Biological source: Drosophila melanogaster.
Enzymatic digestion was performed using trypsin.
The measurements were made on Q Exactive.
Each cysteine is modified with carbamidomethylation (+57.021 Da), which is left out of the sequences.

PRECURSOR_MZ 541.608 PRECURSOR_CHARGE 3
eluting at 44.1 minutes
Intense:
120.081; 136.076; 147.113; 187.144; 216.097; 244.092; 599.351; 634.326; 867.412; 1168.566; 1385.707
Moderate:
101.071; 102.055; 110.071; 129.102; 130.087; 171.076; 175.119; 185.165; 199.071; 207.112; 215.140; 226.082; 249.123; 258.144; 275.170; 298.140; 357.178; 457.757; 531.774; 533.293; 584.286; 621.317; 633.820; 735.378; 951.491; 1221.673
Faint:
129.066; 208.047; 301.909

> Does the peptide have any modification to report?
No modification to report.

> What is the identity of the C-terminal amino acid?
That is lysine (K).

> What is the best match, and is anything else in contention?
NEIVSESQHPGGLQK
Estimated confidence: high, 99%

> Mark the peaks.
{"147.113": "y1", "275.170": "y2", "599.351": "y6", "951.491": "y9", "584.286": "y11++", "633.820": "y12++", "244.092": "b2", "357.178": "b3", "129.102": "y1-H2O", "130.087": "y1-NH3", "258.144": "y2-NH3", "531.774": "y10-H2O++", "226.082": "b2-H2O", "216.097": "a2", "101.071": "Q immonium", "102.055": "E immonium", "110.071": "H immonium"}

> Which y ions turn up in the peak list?
y1, y2, y6, y9, y11 and y12.

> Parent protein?
Titin (sls, Q9I7U4), residues 986 to 1000.

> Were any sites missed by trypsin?
It has none.

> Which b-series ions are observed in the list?
b2 and b3.